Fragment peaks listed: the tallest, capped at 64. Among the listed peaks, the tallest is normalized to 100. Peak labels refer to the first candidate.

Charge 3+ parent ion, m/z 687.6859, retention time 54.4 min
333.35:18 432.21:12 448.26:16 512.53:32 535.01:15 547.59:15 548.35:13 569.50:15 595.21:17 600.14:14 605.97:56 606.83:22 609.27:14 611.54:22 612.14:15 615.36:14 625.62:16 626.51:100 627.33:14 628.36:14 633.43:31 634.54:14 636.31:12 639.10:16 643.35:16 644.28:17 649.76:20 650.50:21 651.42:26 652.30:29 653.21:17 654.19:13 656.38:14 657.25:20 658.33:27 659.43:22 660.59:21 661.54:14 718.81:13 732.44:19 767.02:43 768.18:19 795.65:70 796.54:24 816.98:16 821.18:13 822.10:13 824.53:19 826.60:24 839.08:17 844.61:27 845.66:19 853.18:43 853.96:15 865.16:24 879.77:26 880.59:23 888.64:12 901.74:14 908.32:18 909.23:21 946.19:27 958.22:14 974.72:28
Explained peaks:
* 333.35 = y3
* 448.26 = y4
* 633.43 = y5
* 732.44 = y6
* 767.02 = y13 2+
* 795.65 = y14 2+
* 853.18 = y15 2+
* 974.72 = y17 2+
* 626.51 = b6
* 865.16 = b15 2+
* 958.22 = b17 2+
* 609.27 = b6-NH3 or b11 2+
* 627.33 = b6 13C
* 634.54 = y5 13C
Ranking:
* IDQDGPKLFDSLVK[+57.0215]DGEK, 65%
* IDQDGPKLFDSLVKD[+57.0215]GEK, 10%
* IDQDGPKLFDSLVKDGE[+57.0215]K, 10%
Taxon: Pseudomonas putida

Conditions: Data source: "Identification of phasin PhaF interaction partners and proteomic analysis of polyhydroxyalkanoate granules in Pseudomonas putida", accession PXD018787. Sampled organism(s): Pseudomonas putida KT2440. Sample details: strain: KT2440; material: soluble cell lysate, Ni-Sepharose eluate; treatment: His6-PhaF bait pull-down; medium: M63 nitrogen-limited minimal medium with 15 mM sodium octanoate; time: 24 hours; extract: Ni-Sepharose affinity elution. The protease used was trypsin. The fragmentation method was CID, and the measurements were made on LTQ Orbitrap Velos. Fragment masses are of low resolution, good to about 0.5 m/z.